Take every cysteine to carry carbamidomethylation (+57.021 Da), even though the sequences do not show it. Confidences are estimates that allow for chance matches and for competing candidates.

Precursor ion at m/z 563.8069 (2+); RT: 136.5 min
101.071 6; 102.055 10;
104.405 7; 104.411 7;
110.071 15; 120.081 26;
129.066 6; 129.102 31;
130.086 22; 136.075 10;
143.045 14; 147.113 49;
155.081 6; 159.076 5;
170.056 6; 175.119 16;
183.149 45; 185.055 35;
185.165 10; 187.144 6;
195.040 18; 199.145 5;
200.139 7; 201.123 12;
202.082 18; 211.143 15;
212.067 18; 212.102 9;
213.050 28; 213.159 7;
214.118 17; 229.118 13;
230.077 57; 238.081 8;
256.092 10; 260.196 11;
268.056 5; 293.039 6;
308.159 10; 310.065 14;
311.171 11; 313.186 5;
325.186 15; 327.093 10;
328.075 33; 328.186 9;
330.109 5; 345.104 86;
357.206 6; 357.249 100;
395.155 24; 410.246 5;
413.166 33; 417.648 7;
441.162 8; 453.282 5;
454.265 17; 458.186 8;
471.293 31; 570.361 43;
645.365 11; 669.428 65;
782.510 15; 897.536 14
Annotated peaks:
  147.113 y1
  260.196 y2
  357.249 y3
  471.293 y4
  570.361 y5
  669.428 y6
  782.510 y7
  897.536 y8
  230.077 b2
  345.104 b3
  458.186 b4
  129.102 y1-H2O
  130.086 y1-NH3
  453.282 y4-H2O
  454.265 y4-NH3
  212.067 b2-H2O
  213.050 b2-NH3
  327.093 b3-H2O
  328.075 b3-NH3
  441.162 b4-NH3
  202.082 a2
  183.149 int. PI-CO
  185.165 int. LV-CO
  199.145 int. VV
  201.123 int. DL-CO
  211.143 int. PI
  212.102 int. NP
  213.159 int. LV
  214.118 int. VN
  229.118 int. DL
  311.171 int. VNP
  313.186 int. VVN
  325.186 int. NPI
  328.186 int. DLV
Sequences that fit:
- DNDLVVNPIK, probability 99%
Modified residues: none | Elemental formula: C49H83N13O17 | Calculated monoisotopic mass: 1125.6030 Da | Intensity explained: 71% | Bond coverage: 8 of 9 | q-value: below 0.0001 | Source protein: Large ribosomal subunit assembly factor BipA (typA, A0ABR4RCL0) | Residues: 531-540 | Protein's organism: Bordetella bronchiseptica | Measured neutral mass: 1125.599 Da

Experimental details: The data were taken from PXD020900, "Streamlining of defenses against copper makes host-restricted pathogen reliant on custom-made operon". The sample under study is from Bordetella bronchiseptica. The sample: material: cells; medium: Stainer-Scholte medium. The proteins were cleaved with trypsin. What were the spectra measured on? Q Exactive.